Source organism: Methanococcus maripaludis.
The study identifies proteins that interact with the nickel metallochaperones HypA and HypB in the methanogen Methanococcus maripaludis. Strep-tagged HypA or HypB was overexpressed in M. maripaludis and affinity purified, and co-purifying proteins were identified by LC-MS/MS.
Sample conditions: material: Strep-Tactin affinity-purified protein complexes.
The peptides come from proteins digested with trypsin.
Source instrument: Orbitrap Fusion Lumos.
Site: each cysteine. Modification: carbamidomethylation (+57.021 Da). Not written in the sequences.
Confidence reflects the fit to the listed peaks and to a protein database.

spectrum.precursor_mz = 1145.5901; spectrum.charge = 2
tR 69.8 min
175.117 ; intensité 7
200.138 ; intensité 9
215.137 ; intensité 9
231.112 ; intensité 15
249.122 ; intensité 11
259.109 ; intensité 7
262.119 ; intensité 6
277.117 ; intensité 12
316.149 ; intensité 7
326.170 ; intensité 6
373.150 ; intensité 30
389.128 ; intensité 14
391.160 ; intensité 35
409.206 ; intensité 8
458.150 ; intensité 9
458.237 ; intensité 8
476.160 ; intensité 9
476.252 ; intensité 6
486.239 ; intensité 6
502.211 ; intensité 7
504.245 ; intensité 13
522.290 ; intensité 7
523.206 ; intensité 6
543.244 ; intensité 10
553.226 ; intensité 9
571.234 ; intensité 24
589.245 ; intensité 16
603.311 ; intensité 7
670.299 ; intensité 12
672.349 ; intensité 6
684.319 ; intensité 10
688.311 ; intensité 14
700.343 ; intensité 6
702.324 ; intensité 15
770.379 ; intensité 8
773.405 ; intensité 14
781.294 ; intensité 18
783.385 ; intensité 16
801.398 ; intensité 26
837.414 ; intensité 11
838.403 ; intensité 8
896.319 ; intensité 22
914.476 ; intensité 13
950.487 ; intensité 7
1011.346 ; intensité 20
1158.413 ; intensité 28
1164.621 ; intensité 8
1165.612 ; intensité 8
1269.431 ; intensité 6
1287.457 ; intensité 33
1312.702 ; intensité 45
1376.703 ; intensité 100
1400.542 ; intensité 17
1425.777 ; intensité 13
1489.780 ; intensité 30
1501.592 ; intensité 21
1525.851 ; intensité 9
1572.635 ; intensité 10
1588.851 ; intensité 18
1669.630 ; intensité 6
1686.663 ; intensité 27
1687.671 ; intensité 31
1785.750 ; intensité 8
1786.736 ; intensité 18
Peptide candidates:
1. ITGDDSIVLPDLTITTNM[Oxidation]VQK (confidence 90%)
Mods: oxidation on M18; Calculated mass: 2289.1774 Da; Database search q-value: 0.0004; Protein: Methanogen extracellular protein (TIGR04279 family) (MMP0369, Q6M0A2); Location: 347-367; Precursor neutral mass: 2289.166 Da
Ions assigned: y12 = 1376.70, y12-CH4SO = 1312.70, y13 = 1489.78, b8 = 801.40, b6-H2O = 571.23, y14 = 1588.85, b6 = 589.25, b8-H2O = 783.39, b7 = 702.32, y7-CH4SO = 773.41, TGDD internal = 389.13, b9 = 914.48, y4-NH3 = 504.25, y13-CH4SO = 1425.78, y7 = 837.41, b7-H2O = 684.32, b2 = 215.14, y10 = 1164.62, b5 = 502.21, y8 = 950.49, DSI internal = 316.15, LPD internal = 326.17